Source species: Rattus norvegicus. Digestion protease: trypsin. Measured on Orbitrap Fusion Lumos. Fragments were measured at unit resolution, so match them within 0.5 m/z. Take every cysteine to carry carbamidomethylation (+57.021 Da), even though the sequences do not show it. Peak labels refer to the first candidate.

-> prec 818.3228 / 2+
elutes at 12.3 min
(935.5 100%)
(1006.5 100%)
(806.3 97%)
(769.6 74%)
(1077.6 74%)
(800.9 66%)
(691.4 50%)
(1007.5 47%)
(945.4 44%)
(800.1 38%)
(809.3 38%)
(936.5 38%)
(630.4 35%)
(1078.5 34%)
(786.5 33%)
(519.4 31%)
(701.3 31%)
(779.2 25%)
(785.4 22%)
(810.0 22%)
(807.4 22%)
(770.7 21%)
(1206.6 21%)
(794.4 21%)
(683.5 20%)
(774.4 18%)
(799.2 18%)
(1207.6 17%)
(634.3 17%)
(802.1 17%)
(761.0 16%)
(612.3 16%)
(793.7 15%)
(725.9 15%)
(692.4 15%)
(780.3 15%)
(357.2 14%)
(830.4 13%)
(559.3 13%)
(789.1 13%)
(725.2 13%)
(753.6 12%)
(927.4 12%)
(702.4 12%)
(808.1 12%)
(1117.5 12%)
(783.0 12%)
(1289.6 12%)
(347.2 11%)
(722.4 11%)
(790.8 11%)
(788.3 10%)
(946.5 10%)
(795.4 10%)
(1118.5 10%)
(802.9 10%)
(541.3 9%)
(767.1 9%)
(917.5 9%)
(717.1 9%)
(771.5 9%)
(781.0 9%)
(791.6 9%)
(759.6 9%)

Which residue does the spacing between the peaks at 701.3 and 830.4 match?
The separation is 129.1, consistent with glutamate (E) at residue mass 129.0.

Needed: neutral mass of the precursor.
Taking the proton mass 1.00728 off the m/z and then multiplying by 2 gives 1634.631 Da.

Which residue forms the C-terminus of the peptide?
Arginine (R)

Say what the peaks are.
ion	m/z
y3 +ATR	347.2
y5 +GD	519.4
y6 +D	634.3
y7 +G	691.4
y8 +D	806.3
y9 +E	935.5
y10 +A	1006.5
y11 +A	1077.6
y12 +E	1206.6
y16^2	783.0
b6	559.3
b7 +A	630.4
b8 +A	701.3
b9 +E	830.4
b10 +D	945.4
b12 +GD	1117.5
b14 +GD	1289.6
b6-H2O	541.3
b7-H2O	612.3
b10-H2O	927.4
y9-H2O or a10	917.5
precursor-H2O^2	809.3
y7 iso1	692.4
b8 iso1	702.4
y8 iso1	807.4
y9 iso1	936.5
b10 iso1	946.5
y10 iso1	1007.5
y11 iso1	1078.5
b12 iso1	1118.5
y12 iso1	1207.6

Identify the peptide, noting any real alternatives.
ADGGEEAAEDGDGDATR
ID confidence: 99%